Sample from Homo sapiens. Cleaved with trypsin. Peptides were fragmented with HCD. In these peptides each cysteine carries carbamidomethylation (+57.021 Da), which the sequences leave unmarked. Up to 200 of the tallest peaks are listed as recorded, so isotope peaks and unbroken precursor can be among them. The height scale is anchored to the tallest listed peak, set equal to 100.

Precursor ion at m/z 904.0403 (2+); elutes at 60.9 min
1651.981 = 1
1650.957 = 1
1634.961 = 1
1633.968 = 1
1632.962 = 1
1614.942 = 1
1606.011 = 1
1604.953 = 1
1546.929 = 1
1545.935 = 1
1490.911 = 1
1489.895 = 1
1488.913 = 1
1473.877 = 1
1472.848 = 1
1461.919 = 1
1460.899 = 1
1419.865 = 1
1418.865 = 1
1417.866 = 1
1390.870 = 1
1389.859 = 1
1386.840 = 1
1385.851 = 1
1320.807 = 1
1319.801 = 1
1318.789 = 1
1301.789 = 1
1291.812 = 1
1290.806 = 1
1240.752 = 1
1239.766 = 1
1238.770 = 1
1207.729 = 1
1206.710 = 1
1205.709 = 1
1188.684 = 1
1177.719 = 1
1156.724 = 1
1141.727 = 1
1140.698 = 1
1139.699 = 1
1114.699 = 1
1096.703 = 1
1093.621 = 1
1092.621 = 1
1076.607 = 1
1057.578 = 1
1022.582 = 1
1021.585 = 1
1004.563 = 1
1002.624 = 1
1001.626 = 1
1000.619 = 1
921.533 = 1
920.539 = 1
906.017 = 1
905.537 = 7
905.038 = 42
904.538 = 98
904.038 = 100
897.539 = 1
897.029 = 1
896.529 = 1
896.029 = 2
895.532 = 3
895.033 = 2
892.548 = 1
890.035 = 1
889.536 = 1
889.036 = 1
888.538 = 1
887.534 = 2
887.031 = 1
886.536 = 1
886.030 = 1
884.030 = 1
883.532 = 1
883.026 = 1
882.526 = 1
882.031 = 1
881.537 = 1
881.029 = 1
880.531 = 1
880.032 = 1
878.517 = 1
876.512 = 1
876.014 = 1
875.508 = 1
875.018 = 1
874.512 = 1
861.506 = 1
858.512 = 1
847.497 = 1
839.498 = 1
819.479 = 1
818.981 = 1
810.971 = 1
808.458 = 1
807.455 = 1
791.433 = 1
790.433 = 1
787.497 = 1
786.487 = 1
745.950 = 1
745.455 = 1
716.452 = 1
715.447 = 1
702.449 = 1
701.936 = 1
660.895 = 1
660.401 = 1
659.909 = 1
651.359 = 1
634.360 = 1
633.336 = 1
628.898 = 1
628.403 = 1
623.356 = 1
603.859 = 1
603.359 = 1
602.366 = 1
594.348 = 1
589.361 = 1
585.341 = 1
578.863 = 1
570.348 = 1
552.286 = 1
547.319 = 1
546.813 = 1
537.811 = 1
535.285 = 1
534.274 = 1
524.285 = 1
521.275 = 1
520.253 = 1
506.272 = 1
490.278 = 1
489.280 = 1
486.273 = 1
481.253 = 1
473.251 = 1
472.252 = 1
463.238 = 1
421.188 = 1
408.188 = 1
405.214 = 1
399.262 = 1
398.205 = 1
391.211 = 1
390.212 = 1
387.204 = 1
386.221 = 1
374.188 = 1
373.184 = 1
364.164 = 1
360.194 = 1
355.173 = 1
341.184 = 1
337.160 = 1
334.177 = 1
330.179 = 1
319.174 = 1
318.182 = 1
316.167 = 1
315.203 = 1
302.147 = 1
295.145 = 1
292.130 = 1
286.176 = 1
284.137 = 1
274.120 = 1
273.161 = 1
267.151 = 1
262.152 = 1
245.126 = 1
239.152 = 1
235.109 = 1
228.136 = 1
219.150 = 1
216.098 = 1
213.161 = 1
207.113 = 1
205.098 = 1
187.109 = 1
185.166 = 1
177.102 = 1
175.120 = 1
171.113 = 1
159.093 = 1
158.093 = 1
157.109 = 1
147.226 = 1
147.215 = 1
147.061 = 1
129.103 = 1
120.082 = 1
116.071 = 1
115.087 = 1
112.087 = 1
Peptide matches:
#1 LGFSFVRITALLVAGSR | firm, 99%
Modified residues: none
Molecular formula: C84H139N23O21
Theoretical neutral mass: 1806.0516 Da
Matched intensity: 96%
Bonds covered: 16 of 16
Organism: Homo sapiens
Stretches of unproven order: none
Assigned peaks: 175.120 -> y1, 262.152 -> y2, 319.174 -> y3, 390.212 -> y4, 489.280 -> y5, 602.366 -> y6, 715.447 -> y7, 786.487 -> y8, 887.534 -> y9, 1000.619 -> y10, 1156.724 -> y11, 578.863 -> y11^2, 628.403 -> y12^2, 701.936 -> y13^2, 1489.895 -> y14, 745.455 -> y14^2, 818.981 -> y15^2, 847.497 -> y16^2, 171.113 -> b2, 318.182 -> b3, 405.214 -> b4, 552.286 -> b5, 651.359 -> b6, 807.455 -> b7, 920.539 -> b8, 1021.585 -> b9, 1092.621 -> b10, 546.813 -> b10^2, 1205.709 -> b11, 603.359 -> b11^2, 1318.789 -> b12, 659.909 -> b12^2, 1417.866 -> b13, 1488.913 -> b14, 1545.935 -> b15, 1632.962 -> b16, 157.109 -> y1-18, 158.093 -> y1-17, 245.126 -> y2-17, 302.147 -> y3-17, 373.184 -> y4-17, 472.252 -> y5-17, 585.341 -> y6-17, 1139.699 -> y11-17, 570.348 -> y11-17^2, 1238.770 -> y12-17, 1385.851 -> y13-17, 1472.848 -> y14-17, 387.204 -> b4-18, 534.274 -> b5-18, 633.336 -> b6-18, 790.433 -> b7-17, 1004.563 -> b9-17, 537.811 -> b10-18^2, 1188.684 -> b11-17, 594.348 -> b11-18^2, 1614.942 -> b16-18, 524.285 -> a5, 623.356 -> a6, 892.548 -> a8, 1177.719 -> a11, 1290.806 -> a12, 1389.859 -> a13, 1460.899 -> a14, 1604.953 -> a16, 895.033 -> p-18^2, 895.532 -> p-17^2, 904.038 -> p^2, 177.102 -> internal-GF-28, 185.166 -> internal-LV-28, 205.098 -> internal-GF, 207.113 -> internal-FS-28, 213.161 -> internal-LV, 216.098 -> internal-AGS, 228.136 -> internal-VAG, 235.109 -> internal-FS, 274.120 -> internal-GFS-18, 286.176 -> internal-ITA, 292.130 -> internal-GFS, 316.167 -> internal-SFV-18, 334.177 -> internal-SFV, 399.262 -> internal-ITAL, 490.278 -> internal-SFVR, 112.087 -> imm R-17, 120.082 -> imm F, 374.188 -> y4-17 M+1, 391.211 -> y4 M+1, 547.319 -> b10^2 M+1, 603.859 -> b11^2 M+1, 716.452 -> y7 M+1, 745.950 -> y14^2 M+1, 787.497 -> y8 M+1, 791.433 -> b7-17 M+1, 808.458 -> b7 M+1, 819.479 -> y15^2 M+1, 888.538 -> y9 M+1, 889.536 -> y9 M+2, 896.029 -> p-17^2 M+1, 896.529 -> p-17^2 M+2, 897.029 -> p-17^2 M+3, 904.538 -> p^2 M+1, 905.038 -> p^2 M+2, 905.537 -> p^2 M+3, 1001.626 -> y10 M+1, 1002.624 -> y10 M+2, 1022.582 -> b9 M+1, 1093.621 -> b10 M+1, 1140.698 -> y11-17 M+1, 1206.710 -> b11 M+1, 1239.766 -> y12-17 M+1, 1291.812 -> a12 M+1, 1319.801 -> b12 M+1, 1320.807 -> b12 M+2, 1390.870 -> a13 M+1, 1418.865 -> b13 M+1, 1419.865 -> b13 M+2, 1490.911 -> y14 M+1, 1546.929 -> b15 M+1, 1633.968 -> b16 M+1, 1634.961 -> b16 M+2